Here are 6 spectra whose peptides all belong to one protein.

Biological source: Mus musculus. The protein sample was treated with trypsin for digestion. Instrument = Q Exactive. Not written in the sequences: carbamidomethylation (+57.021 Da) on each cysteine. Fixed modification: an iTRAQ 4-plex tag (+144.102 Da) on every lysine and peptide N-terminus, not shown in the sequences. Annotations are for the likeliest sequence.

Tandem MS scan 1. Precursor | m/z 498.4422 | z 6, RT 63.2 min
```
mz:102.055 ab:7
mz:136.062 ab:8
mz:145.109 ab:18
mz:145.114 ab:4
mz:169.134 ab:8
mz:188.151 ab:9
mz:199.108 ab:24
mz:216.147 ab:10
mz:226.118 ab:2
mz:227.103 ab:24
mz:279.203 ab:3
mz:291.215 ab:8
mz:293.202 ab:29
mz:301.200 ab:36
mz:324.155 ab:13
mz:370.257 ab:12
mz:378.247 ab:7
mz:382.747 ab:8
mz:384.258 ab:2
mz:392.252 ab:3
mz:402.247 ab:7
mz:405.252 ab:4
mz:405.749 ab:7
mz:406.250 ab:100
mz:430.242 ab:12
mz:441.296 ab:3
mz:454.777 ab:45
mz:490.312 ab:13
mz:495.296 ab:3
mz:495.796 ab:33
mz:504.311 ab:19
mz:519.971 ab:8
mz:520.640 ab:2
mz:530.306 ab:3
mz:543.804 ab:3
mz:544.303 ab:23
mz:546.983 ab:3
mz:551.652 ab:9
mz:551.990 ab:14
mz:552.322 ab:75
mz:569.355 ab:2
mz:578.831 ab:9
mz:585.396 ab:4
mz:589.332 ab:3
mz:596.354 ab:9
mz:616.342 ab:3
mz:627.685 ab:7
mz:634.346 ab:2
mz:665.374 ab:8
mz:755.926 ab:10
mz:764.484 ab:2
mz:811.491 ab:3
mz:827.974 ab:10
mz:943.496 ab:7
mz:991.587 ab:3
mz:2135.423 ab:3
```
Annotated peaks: 102.055 [imm. E], 145.109 [whole tag], 188.151 [a1], 199.108 [internal-PE-CO], 216.147 [b1], 227.103 [internal-PE], 291.215 [y1], 293.202 [b3++], 324.155 [internal-PEP], 370.257 [internal-PK], 378.247 [y2], 382.747 [y4++], 402.247 [internal-KE], 406.250 [b5++], 454.777 [b6++], 495.796 [y6++], 504.311 [b7++], 530.306 [y7-H3PO4++], 578.831 [y8-H3PO4++], 585.396 [b3], 596.354 [internal-PKPE], 764.484 [y4], 811.491 [b5], 827.974 [y11-H3PO4++]
Peptide candidates:
- APKPEPVPEPKEPS[+79.9663]PEKNSK, probability 0.99

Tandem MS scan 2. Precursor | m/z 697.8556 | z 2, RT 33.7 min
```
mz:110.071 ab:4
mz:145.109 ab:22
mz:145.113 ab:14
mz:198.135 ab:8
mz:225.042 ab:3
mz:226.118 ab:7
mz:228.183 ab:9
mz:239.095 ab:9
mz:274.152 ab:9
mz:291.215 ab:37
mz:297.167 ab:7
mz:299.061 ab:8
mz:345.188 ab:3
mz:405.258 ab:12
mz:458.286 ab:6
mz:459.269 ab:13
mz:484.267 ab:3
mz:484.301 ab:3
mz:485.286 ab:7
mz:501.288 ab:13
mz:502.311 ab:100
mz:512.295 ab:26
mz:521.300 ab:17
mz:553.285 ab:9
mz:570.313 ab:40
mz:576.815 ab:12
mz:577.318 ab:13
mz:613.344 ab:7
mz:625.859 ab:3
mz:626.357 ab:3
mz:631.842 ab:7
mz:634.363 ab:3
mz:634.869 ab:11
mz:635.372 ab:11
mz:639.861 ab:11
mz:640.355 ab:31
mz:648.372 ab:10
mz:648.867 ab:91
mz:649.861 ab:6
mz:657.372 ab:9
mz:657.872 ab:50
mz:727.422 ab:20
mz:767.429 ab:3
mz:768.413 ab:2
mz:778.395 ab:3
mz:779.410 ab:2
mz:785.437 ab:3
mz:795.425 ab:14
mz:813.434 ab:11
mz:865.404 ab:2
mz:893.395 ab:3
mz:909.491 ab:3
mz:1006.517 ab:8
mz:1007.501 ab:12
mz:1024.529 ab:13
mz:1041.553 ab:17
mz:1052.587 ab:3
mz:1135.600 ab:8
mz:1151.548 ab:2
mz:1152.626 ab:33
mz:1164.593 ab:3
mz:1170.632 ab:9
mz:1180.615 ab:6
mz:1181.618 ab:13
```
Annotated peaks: 145.109 [whole tag], 226.118 [internal-PQ], 274.152 [b1], 291.215 [y1], 345.188 [b2], 405.258 [y2], 484.267 [b3-NH3], 484.301 [y3-H2O], 485.286 [y3-NH3], 501.288 [b3], 502.311 [y3], 512.295 [y8-H3PO4++], 570.313 [b4-H3PO4], 613.344 [y4-NH3], 648.867 [precursor-H3PO4++], 727.422 [y5], 795.425 [b6-H3PO4], 865.404 [a6], 893.395 [b6], 1006.517 [b8-H3PO4]
Peptide candidates:
- EARS[+79.9663]PQPNK, probability 0.99

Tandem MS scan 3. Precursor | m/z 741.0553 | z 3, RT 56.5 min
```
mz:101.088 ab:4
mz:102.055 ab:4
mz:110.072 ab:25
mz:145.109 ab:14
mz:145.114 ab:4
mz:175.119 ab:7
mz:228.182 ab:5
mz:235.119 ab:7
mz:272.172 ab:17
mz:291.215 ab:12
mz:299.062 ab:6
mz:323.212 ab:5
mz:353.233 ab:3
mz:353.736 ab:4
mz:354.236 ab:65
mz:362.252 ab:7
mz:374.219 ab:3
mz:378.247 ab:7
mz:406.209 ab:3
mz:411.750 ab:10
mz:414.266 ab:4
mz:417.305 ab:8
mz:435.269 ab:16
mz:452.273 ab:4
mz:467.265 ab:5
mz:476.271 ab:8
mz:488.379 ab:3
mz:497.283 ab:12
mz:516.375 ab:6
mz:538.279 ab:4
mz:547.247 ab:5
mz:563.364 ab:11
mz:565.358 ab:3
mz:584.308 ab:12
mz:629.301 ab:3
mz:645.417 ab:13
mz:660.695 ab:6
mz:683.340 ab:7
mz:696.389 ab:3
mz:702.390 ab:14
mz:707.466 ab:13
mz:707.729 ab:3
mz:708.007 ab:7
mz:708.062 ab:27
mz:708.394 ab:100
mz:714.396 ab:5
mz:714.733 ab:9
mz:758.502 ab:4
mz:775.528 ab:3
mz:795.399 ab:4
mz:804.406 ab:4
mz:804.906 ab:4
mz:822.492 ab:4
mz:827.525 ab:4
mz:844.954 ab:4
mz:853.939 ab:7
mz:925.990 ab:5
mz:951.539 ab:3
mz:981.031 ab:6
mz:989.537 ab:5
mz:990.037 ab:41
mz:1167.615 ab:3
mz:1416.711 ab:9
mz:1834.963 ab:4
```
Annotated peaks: 102.055 [imm. E], 145.109 [whole tag], 291.215 [y1], 323.212 [b3++], 354.236 [y4++], 378.247 [y2], 411.750 [y5++], 414.266 [b5-H3PO4++], 417.305 [b1], 435.269 [y3], 467.265 [y6-H2O++], 476.271 [y6++], 488.379 [a2], 516.375 [b2], 584.308 [y8++], 645.417 [b3], 683.340 [y10-H3PO4++], 707.466 [y4], 708.394 [precursor-H3PO4+++], 758.502 [b4], 804.406 [y12-H3PO4++], 804.906 [y12-H3PO4++ iso1], 822.492 [y5], 827.525 [b5-H3PO4], 844.954 [b11-H3PO4++], 853.939 [y13-H3PO4++], 951.539 [y6], 1167.615 [y8], 1416.711 [b10-H3PO4]
Peptide candidates:
- KVELS[+79.9663]ESEEDKGSK, probability 0.99

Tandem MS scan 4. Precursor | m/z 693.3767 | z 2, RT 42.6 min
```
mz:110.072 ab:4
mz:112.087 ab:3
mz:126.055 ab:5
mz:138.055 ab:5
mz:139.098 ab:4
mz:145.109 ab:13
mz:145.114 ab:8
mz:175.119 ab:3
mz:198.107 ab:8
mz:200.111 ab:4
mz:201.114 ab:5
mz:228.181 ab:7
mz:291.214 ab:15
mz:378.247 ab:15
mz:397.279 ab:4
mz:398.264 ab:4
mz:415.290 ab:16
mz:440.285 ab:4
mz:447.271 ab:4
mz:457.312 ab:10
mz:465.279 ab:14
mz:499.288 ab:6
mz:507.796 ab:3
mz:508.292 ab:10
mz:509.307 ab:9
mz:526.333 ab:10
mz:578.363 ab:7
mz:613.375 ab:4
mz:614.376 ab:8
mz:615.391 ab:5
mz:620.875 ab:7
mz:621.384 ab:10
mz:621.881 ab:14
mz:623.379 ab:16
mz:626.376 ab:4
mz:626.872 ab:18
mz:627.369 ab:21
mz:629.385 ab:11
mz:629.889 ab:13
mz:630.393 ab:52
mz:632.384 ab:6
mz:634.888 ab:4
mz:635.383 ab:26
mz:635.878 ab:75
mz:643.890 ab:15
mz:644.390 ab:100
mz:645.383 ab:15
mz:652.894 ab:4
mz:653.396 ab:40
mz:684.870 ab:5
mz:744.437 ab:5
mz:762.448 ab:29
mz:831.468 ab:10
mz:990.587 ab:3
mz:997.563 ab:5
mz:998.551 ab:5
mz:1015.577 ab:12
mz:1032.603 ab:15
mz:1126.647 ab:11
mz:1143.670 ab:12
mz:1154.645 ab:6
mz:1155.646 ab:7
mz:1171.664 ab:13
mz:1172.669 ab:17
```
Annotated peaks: 112.087 [imm. R-NH3], 145.109 [whole tag], 291.214 [y1], 378.247 [y2], 440.285 [b2-NH3], 447.271 [y3-H2O], 457.312 [b2], 465.279 [y3], 499.288 [b8-H3PO4++], 526.333 [b3-H3PO4], 578.363 [y4], 644.390 [precursor-H3PO4++], 684.870 [precursor-NH3++], 744.437 [y6-H2O], 762.448 [y6], 831.468 [y7-H3PO4], 997.563 [b8-H3PO4]
Peptide candidates:
- RRS[+79.9663]PSLSSK, probability 0.99

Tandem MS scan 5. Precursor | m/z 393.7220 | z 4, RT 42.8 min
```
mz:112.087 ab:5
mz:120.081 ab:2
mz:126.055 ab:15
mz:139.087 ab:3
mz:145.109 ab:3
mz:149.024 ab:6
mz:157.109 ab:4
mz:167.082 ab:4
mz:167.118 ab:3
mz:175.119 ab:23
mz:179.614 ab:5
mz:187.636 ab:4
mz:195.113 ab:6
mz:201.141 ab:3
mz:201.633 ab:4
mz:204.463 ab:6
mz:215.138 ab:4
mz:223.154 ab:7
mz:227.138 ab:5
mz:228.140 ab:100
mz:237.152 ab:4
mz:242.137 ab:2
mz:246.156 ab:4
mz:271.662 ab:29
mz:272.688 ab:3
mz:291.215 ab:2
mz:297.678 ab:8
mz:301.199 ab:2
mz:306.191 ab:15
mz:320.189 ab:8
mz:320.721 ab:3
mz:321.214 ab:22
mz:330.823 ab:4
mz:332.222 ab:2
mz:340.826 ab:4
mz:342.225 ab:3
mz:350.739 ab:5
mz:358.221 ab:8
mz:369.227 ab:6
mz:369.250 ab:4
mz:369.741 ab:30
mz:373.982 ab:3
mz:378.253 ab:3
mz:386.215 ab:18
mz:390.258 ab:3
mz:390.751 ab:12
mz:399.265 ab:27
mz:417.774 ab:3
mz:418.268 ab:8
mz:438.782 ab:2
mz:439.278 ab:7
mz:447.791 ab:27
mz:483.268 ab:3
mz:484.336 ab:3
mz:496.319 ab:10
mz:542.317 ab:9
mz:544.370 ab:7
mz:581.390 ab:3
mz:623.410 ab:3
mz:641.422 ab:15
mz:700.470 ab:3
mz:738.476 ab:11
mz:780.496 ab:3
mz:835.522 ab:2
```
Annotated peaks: 112.087 [imm. R-NH3], 145.109 [whole tag], 157.109 [y1-H2O], 175.119 [y1], 201.633 [b2++], 237.152 [b3++], 271.662 [b4-H3PO4++], 272.688 [y3++], 320.189 [b5-H3PO4++], 321.214 [y4++], 369.227 [precursor-H3PO4++++], 369.741 [y5++], 418.268 [y6++], 542.317 [b4-H3PO4], 544.370 [y3], 623.410 [y4-H2O], 641.422 [y4], 738.476 [y5], 835.522 [y6]
Peptide candidates:
- RTAS[+79.9663]PPPPPKR, probability 0.98

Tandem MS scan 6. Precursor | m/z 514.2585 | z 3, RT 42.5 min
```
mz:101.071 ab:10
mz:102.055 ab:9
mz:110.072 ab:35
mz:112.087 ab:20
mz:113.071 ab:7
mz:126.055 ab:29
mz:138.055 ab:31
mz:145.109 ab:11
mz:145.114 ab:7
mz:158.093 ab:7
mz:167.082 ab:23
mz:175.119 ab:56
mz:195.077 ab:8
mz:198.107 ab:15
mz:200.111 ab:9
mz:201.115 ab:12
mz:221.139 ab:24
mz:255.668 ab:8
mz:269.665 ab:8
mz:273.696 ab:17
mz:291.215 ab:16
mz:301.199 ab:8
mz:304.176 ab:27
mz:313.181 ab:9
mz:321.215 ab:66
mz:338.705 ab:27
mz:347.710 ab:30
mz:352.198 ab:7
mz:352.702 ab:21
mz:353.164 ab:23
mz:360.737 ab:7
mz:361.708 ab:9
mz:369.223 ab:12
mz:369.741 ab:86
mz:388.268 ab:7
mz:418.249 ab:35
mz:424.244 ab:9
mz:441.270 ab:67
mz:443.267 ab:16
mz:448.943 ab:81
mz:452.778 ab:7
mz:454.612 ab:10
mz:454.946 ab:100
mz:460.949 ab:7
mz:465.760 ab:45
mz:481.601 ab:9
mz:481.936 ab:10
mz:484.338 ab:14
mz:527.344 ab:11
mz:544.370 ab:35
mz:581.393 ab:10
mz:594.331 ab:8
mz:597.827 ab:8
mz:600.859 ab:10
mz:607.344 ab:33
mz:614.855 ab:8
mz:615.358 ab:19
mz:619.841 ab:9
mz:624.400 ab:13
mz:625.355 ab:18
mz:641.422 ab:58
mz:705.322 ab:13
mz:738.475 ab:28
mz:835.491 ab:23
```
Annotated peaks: 112.087 [imm. R-NH3], 145.109 [whole tag], 158.093 [y1-NH3], 175.119 [y1], 221.139 [b3-H3PO4++], 269.665 [b4-H3PO4++], 321.215 [y4++], 353.164 [b5-H3PO4++], 369.741 [y5++], 441.270 [b3-H3PO4], 452.778 [y7-H3PO4++], 481.601 [precursor-H3PO4+++], 481.936 [precursor-H3PO4+++ iso1], 527.344 [y3-NH3], 544.370 [y3], 624.400 [y4-NH3], 641.422 [y4], 705.322 [b5-H3PO4], 738.475 [y5]
Peptide candidates:
- RAS[+79.9663]PS[+79.9663]PPPKR, probability 0.99

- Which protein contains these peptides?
  Serine/arginine repetitive matrix protein 1 (Srrm1, Q52KI8).

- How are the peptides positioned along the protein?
  APKPEPVPEPKEPSPEKNSK (247-266), KVELSESEEDKGSK (457-470), RTASPPPPPKR (632-642), RASPSPPPKR (643-652), RRSPSLSSK (670-678), EARSPQPNK (691-699).

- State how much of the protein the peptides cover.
  73 of 946 amino acid residues (8%).